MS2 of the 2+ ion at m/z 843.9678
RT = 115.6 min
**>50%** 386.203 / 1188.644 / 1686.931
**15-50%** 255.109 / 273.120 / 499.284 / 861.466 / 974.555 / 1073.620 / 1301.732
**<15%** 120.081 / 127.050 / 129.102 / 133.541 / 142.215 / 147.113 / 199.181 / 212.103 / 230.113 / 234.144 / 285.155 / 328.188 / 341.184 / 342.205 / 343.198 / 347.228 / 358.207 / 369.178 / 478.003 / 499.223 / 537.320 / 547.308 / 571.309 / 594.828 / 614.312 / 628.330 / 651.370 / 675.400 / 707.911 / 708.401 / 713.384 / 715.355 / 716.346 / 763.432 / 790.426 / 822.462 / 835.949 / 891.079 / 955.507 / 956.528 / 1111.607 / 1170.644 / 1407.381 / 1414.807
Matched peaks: 147.113 y(1) +K; 234.144 y(2) +S; 347.228 y(3) +L; 547.308 y(5) +AE; 675.400 y(6) +K; 790.426 y(7) +D; 861.466 y(8) +A; 974.555 y(9) +I; 1073.620 y(10) +V; 537.320 y(10)++; 1188.644 y(11) +D; 594.828 y(11)++; 1301.732 y(12) +I; 651.370 y(12)++; 1414.807 y(13) +L; 707.911 y(13)++; 273.120 b(2) +(carb)-TQ; 386.203 b(3) +L; 499.284 b(4) +I; 614.312 b(5) +D; 713.384 b(6) +V; 129.102 y(1)-H2O; 1170.644 y(11)-H2O; 763.432 y(14)-NH3++; 255.109 b(2)-H2O; 369.178 b(3)-NH3; 358.207 a(3); 1686.931 precursor; 328.188 int(IDV); 342.205 int(LID)
Proposed peptide: (carb)-TQLIDVIADKAELSK, fairly confident
PTMs: carbamylation on the N-terminus; Precursor mass error: +0.6 ppm; Share of listed intensity explained: 84%; Bond coverage: 12 of 14; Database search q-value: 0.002; Stretches of unproven order: T1-Q2, A11-E12

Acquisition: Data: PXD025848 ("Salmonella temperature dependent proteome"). Sample organism: Salmonella enterica subsp. enterica serovar Typhimurium str. 14028S. The sample: strain: 14028s (NCTC 12023); genotype: wild type; material: whole cell lysate; treatment: growth temperature 20 °C; medium: LB medium. Enzyme: trypsin. Spectra from Q Exactive.